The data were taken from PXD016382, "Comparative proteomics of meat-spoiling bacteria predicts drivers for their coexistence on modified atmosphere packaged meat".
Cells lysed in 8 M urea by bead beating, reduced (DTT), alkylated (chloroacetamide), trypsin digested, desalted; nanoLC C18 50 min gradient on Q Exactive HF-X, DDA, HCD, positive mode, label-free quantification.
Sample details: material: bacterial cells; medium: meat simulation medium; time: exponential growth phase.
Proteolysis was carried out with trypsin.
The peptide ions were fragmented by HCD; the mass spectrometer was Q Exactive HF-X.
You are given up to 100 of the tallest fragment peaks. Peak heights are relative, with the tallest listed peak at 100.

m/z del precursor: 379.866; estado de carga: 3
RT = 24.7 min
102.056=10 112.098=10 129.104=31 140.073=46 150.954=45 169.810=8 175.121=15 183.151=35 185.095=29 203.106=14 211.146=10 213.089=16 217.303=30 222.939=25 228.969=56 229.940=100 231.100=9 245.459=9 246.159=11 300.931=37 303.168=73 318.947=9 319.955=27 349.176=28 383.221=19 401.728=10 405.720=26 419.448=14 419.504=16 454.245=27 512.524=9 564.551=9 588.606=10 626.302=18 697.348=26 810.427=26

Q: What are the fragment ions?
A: y1 = 175.121, y2 = 246.159, y3 = 383.221, y5 = 626.302, y6 = 697.348, y6(2+) = 349.176, y7 = 810.427, y7(2+) = 405.720, y8(2+) = 454.245, y8(3+) = 303.168, b2 = 231.100, b2-H2O = 213.089, a1 = 102.056, a2 = 203.106

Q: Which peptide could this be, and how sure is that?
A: ETPLANEHAR (99%)